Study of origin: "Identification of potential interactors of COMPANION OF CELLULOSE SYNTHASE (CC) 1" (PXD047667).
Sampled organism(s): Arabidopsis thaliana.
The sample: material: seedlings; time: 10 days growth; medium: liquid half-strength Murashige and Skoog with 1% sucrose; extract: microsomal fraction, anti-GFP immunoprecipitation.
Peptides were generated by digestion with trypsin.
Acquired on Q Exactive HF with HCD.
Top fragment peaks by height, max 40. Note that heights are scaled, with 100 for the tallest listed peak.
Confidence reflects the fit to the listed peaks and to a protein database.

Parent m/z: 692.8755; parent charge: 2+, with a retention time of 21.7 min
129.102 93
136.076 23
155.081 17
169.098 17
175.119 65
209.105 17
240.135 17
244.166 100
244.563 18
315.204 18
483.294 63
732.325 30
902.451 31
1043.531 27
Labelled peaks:
y2 +PK	244.166
y3 +A	315.204
y5 +PA	483.294
y11	1043.531
b9	902.451
y1-H2O	129.102
internal PA	169.098
internal PAA	240.135
Match: KNVTASSDVPAAPK
Confidence in the match: 90%
Other contenders: none found
Modified residues: none; Calculated monoisotopic mass: 1383.7358 Da; Precursor mass error: +0.5 ppm; Intensity explained: 68%; Cleavages seen: 4 of 13; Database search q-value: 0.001; Protein's organism: Arabidopsis thaliana; Stretches of unproven order: K1-V3, T4-V9, P10-A11, P13-K14